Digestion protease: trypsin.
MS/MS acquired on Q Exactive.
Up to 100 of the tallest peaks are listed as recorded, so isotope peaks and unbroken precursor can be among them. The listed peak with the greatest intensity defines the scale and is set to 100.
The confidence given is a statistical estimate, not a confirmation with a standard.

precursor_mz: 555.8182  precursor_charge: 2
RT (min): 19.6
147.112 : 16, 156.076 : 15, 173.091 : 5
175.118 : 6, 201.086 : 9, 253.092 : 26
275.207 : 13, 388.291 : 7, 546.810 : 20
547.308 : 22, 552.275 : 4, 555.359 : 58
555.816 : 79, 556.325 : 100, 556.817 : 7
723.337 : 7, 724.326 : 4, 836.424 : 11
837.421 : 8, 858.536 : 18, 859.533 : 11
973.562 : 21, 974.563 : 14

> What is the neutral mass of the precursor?
1109.622 Da, where the mass equals 2 times (m/z − 1.00728).

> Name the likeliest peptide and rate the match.
HDSVLGNLKK (confidence 0.99)

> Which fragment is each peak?
555.816 precursor^2
253.092 b2
547.308 precursor-18^2 13C
973.562 y9
546.810 precursor-18^2
858.536 y8
147.112 y1
974.563 y9 13C
275.207 y2
859.533 y8 13C
836.424 b8
837.421 b8 13C
723.337 b7
388.291 y3
552.275 b5

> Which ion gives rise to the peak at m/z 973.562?
The ion at m/z 973.562 is y9, corresponding to the last 9 residues (DSVLGNLKK), charge 1+.

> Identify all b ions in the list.
b2, b5, b7 and b8.

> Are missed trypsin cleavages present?
Missed sites: 1, after K9.